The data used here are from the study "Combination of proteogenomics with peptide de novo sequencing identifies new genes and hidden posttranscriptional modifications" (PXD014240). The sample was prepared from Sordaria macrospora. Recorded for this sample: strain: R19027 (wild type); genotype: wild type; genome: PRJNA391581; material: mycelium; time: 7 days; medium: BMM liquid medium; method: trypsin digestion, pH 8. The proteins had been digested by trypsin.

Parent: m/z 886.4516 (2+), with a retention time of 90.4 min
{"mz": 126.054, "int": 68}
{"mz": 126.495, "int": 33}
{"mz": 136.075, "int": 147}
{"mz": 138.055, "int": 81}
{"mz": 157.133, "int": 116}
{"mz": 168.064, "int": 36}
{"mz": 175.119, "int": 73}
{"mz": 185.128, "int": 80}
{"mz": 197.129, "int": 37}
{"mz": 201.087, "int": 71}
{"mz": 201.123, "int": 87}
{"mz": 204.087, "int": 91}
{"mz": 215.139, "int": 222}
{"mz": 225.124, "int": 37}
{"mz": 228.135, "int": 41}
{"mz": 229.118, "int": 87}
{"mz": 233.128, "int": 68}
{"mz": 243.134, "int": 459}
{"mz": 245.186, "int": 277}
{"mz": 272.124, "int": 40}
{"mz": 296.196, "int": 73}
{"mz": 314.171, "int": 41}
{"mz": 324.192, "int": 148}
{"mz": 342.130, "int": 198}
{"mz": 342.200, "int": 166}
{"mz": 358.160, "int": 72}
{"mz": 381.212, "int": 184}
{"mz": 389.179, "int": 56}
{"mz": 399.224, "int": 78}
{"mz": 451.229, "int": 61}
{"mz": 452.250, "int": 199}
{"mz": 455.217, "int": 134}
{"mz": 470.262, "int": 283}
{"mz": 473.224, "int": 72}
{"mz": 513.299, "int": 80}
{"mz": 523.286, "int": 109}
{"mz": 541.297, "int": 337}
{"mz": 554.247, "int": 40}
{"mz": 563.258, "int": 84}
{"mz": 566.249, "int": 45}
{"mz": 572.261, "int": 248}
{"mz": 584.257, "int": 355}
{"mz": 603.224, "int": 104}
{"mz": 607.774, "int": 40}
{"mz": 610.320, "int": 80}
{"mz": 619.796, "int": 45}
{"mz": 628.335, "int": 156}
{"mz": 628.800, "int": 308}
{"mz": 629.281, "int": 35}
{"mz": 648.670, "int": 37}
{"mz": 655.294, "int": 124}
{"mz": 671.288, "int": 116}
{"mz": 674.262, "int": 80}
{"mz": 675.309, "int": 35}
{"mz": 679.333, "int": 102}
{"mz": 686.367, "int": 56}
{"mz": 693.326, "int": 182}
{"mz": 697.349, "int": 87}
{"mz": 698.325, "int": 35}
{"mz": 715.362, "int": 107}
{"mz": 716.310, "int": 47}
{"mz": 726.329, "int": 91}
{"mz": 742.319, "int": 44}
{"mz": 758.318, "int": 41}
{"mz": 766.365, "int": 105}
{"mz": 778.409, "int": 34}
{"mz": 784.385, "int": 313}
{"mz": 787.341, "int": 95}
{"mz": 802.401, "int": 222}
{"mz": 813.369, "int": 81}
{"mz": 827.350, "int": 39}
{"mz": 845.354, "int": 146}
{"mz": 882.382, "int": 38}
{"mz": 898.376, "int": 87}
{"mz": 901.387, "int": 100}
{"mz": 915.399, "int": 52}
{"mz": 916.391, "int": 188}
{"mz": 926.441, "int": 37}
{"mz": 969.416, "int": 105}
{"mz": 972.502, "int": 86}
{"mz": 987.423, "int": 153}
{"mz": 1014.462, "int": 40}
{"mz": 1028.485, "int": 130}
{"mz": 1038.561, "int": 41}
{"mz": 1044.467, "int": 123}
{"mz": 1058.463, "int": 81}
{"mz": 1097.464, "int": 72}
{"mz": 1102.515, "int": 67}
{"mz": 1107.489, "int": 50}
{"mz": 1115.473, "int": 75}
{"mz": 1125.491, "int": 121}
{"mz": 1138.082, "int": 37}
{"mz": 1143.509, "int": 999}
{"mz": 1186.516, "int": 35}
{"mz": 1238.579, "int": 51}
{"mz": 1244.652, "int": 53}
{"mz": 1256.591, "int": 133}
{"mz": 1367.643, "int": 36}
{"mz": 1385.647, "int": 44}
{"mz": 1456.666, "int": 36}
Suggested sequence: EIVGAASSSPEDLEAAIL
How sure: near certain, 99%
Not ruled out: -
Modifications: none; Formula: C76H126N18O30; Explained intensity: 58%; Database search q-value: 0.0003; Peptide ends: one end was not made by the enzyme
Assigned peaks: internal AI-CO at 157.133; internal AI at 185.128; internal EA at 201.087; internal DL-CO at 201.123; a2 at 215.139; b2-H2O at 225.124; internal VGA at 228.135; internal DL at 229.118; b2 at 243.134; y2 at 245.186; internal SSP at 272.124; internal LEA at 314.171; b3-H2O at 324.192; internal PED at 342.130; b3 at 342.200; internal EDL at 358.160; b4-H2O at 381.212; b4 at 399.224; b5-H2O at 452.250; internal PEDL at 455.217; b5 at 470.262; a6 at 513.299; b6-H2O at 523.286; b6 at 541.297; internal PEDLE at 584.257; b7-H2O at 610.320; b7 at 628.335; internal PEDLEA at 655.294; b8-H2O at 697.349; b8 at 715.362; b9-H2O at 784.385; b9 at 802.401; b11 at 1028.485; b12-H2O at 1125.491; b12 at 1143.509; b13-H2O at 1238.579; b13 at 1256.591; b14-H2O at 1367.643; b14 at 1385.647; b15 at 1456.666